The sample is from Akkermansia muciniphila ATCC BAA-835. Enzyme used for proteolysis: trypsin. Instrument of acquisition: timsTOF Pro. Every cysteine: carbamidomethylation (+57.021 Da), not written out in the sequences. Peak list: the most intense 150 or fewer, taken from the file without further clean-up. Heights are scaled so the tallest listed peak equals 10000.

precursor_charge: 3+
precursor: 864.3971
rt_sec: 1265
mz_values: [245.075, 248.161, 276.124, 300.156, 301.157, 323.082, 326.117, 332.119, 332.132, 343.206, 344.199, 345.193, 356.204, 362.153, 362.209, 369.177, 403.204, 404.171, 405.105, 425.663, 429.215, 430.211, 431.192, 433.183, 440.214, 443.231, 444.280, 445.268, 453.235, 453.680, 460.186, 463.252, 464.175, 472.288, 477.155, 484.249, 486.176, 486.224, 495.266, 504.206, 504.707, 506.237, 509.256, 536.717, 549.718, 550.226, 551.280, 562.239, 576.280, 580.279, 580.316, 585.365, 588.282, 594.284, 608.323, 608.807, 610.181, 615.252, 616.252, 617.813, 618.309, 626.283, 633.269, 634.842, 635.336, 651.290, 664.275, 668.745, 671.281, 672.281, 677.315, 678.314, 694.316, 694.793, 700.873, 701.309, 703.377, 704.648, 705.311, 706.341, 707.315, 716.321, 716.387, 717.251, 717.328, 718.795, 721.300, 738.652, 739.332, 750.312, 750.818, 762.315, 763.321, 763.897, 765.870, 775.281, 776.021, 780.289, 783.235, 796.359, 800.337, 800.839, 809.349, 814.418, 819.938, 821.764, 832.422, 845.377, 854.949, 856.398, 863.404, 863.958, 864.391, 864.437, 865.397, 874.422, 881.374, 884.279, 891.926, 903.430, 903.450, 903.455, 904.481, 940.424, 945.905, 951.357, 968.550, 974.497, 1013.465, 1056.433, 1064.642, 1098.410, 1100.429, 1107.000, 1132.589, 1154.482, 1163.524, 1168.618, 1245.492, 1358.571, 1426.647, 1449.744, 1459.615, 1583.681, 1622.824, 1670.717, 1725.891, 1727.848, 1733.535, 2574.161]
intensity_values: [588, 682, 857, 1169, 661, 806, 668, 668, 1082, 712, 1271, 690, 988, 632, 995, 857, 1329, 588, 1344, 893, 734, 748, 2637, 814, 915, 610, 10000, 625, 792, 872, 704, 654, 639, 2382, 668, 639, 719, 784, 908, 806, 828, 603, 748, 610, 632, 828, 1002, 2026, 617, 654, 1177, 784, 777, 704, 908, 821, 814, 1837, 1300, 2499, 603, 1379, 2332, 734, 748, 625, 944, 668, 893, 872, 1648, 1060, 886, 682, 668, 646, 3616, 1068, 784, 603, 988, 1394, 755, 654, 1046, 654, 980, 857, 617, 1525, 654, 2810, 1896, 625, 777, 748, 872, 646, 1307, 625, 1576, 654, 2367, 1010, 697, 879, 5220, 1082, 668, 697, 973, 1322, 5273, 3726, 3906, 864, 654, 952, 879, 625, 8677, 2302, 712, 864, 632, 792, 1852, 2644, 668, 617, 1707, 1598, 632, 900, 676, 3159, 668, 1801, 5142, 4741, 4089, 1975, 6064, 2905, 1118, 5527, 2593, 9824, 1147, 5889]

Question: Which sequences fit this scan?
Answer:
1. FTITCADECFLTGTAAECVPVTK (99%)

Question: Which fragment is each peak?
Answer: y2 at 248.161, b3-H2O at 344.199, b3 at 362.209, internal-DEC at 405.105, y8-H2O²⁺ at 443.231, y4 at 444.280, internal-AECV at 460.186, b4 at 463.252, y12-NH3²⁺ at 608.807, b6 at 694.316, y6 at 703.377, b7 at 809.349, y7-H2O at 814.418, y7 at 832.422, precursor³⁺ at 864.391, y16²⁺ at 891.926, y8 at 903.455, y17-H2O²⁺ at 940.424, y9 at 974.497, b9 at 1098.410, y20-NH3²⁺ at 1107.000, y21-NH3²⁺ at 1163.524, b10 at 1245.492, b11 at 1358.571, b12 at 1459.615, b15-H2O at 1670.717

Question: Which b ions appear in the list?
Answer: b3, b4, b6, b7, b9, b10, b11 and b12.

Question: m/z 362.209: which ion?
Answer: m/z 362.209 is labelled b3, which refers to the first 3 residues (FTI), charge 1+.

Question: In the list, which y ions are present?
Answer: y2, y4, y6, y7, y8, y9 and y16.